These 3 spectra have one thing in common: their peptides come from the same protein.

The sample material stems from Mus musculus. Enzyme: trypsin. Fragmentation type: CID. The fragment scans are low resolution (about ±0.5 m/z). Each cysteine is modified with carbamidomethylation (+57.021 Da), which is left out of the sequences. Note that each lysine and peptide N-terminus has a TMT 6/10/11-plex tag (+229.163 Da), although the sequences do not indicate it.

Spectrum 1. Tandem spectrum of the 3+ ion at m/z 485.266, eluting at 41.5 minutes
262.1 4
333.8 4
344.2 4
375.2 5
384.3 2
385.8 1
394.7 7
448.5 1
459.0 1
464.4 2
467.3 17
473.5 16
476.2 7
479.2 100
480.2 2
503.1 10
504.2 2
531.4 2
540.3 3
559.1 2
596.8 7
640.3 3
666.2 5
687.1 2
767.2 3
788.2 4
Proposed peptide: ISEQTYQLSR
Assignment confidence: very strong
Fragment ions: y2+ 262.1; y5++ 333.8; y6++ 384.3; b5++ 394.7; b6-H2O++ 467.3; b6++ 476.2; precursor-H2O+++ 479.2; y4+ 503.1; y4+ iso1 504.2; b7++ 540.3; b3+ 559.1; b8++ 596.8; b9++ 640.3; y5+ 666.2; b4+ 687.1; y6+ 767.2; b5+ 788.2

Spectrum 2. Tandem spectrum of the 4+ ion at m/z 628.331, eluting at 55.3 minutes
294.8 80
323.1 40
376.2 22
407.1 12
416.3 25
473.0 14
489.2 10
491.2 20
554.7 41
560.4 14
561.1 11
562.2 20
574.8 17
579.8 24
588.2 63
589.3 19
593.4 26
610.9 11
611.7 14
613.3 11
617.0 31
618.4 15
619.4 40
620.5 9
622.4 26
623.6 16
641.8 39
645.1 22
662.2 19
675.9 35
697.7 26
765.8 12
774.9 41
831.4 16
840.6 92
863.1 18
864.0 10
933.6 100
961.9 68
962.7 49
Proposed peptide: LDAYKADDPTMGEGPDK
Assignment confidence: very strong
Fragment ions: y3++ 294.8; y4++ 323.1; y1+ 376.2; y6++ 416.3; y2+ 491.2; y3+ 588.2; y3+ iso1 589.3; b7++ 618.4; y4+ 645.1; b8++ 675.9; b10-H2O++ 765.8; b10++ 774.9; y6+ or b11-H2O++ 831.4; b11++ 840.6; b13++ 933.6; b14++ 961.9

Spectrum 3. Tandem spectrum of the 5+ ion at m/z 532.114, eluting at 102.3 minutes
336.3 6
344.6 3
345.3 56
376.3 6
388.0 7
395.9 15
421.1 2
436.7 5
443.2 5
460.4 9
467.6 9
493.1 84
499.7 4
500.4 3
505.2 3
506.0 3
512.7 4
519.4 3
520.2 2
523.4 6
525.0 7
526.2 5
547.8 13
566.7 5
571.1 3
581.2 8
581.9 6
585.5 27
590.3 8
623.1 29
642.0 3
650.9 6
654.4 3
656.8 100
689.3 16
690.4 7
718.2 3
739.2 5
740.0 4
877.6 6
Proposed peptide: RREPLPSLEAVYLITPSEK
Assignment confidence: very strong
Fragment ions: y4++ 345.3; y1+ 376.3; y5++ 395.9; b10+++ 460.4; y2+ 505.2; b12+++ 547.8; b13+++ 585.5; b14+++ 623.1; b15+++ 656.8; y4+ 689.3; y4+ iso1 690.4; b13++ 877.6

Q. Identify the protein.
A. Syntaxin-binding protein 1 (Stxbp1, O08599).

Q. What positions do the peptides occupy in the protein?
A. RREPLPSLEAVYLITPSEK (64-82), LDAYKADDPTMGEGPDK (209-225), ISEQTYQLSR (468-477).

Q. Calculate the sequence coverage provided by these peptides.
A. They cover 46 of 594 residues (8%).